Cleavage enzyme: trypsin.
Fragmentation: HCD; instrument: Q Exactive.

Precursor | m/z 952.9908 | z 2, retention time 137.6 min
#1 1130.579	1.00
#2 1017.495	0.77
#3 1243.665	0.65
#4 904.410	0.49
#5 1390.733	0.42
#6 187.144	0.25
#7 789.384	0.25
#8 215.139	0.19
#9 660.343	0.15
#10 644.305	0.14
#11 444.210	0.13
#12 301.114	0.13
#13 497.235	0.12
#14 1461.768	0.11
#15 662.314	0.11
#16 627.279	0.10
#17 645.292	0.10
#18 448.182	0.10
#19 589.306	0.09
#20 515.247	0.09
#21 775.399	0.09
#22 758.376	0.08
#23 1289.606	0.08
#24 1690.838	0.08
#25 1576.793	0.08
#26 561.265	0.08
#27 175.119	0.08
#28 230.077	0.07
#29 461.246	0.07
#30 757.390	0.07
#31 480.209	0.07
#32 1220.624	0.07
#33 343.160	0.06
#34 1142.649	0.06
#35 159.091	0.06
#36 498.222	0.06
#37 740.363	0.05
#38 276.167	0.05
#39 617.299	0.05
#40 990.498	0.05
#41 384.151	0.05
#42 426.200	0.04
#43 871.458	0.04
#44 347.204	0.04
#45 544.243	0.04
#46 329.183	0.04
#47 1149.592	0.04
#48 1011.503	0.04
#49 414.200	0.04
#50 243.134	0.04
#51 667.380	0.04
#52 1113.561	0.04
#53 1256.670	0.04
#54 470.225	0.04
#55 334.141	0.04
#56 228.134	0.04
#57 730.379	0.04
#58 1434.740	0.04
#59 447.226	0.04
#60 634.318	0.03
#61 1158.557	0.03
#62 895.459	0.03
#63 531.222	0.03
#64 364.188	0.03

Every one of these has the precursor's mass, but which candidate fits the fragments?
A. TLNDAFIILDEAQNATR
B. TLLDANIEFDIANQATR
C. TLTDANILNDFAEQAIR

A fits best. b and y ions matched in the spectrum: 21 for A, 8 for B and 3 for C.

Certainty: 99%
Identified fragments:
175.119	y1+
276.167	y2+
347.204	y3+
461.246	y4+
589.306	y5+
660.343	y6+
789.384	y7+
904.410	y8+
1017.495	y9+
1130.579	y10+
1243.665	y11+
1390.733	y12+
1461.768	y13+
1576.793	y14+
1690.838	y15+
215.139	b2+
329.183	b3+
444.210	b4+
515.247	b5+
662.314	b6+
775.399	b7+
1113.561	y10-NH3+
426.200	b4-H2O+
497.235	b5-H2O+
498.222	b5-NH3+
644.305	b6-H2O+
645.292	b6-NH3+
757.390	b7-H2O+
758.376	b7-NH3+
871.458	b8-NH3+
187.144	a2+
634.318	a6+
228.134	int LN
230.077	int ND
301.114	int NDA
334.141	int DAF
343.160	int LND
414.200	int LNDA
447.226	int DAFI
448.182	int NDAF